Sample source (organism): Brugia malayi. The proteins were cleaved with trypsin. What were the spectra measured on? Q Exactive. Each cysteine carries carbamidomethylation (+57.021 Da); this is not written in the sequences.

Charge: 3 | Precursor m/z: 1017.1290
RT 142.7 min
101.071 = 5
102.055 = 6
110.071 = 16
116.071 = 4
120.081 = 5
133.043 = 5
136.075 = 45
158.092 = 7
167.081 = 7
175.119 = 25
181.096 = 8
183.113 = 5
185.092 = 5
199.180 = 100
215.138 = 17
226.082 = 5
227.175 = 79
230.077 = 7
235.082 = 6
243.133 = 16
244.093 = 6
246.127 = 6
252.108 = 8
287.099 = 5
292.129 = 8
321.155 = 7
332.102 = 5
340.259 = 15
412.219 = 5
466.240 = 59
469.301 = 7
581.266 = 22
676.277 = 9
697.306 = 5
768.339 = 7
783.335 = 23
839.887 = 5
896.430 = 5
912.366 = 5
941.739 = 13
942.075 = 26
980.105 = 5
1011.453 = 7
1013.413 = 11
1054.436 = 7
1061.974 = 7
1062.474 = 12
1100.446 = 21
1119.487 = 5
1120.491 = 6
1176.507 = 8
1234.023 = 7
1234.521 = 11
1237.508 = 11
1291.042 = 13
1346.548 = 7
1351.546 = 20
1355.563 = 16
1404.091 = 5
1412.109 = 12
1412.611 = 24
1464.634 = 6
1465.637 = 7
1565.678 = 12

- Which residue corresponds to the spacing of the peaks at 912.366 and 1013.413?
  Gap: 101.047 | Match: threonine (T) | Residue mass: 101.048

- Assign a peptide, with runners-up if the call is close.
  #1 IIIENDNDGNCLLTINHSTESDDGAYR	high

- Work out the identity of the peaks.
    175.119 y(1)
  466.240 y(4)
  581.266 y(5)
  912.366 y(8)
  1013.413 y(9)
  1100.446 y(10)
  1237.508 y(11)
  1351.546 y(12)
  676.277 y(12)^2
  1464.634 y(13)
  1565.678 y(14)
  839.887 y(15)^2
  896.430 y(16)^2
  1061.974 y(19)^2
  1119.487 y(20)^2
  1176.507 y(21)^2
  1234.023 y(22)^2
  1291.042 y(23)^2
  1355.563 y(24)^2
  1412.109 y(25)^2
  941.739 y(25)^3
  227.175 b(2)
  340.259 b(3)
  469.301 b(4)
  158.092 y(1)-NH3
  321.155 y(2)-NH3
  1346.548 y(24)-H2O^2
  199.180 a(2)
  1011.453 prec-NH3^3
  215.138 internal-LT
  226.082 internal-EN-H2O
  230.077 internal-ND
  243.133 internal-IE
  244.093 internal-EN
  252.108 internal-NH
  287.099 internal-NDG
  292.129 internal-GAY
  332.102 internal-GNC
  102.055 immonium E
  110.071 immonium H
  133.043 immonium C(cam)
  136.075 immonium Y
  942.075 y(25)^3+i
  1062.474 y(19)^2+i
  1234.521 y(22)^2+i
  1412.611 y(25)^2+i
  1465.637 y(13)+i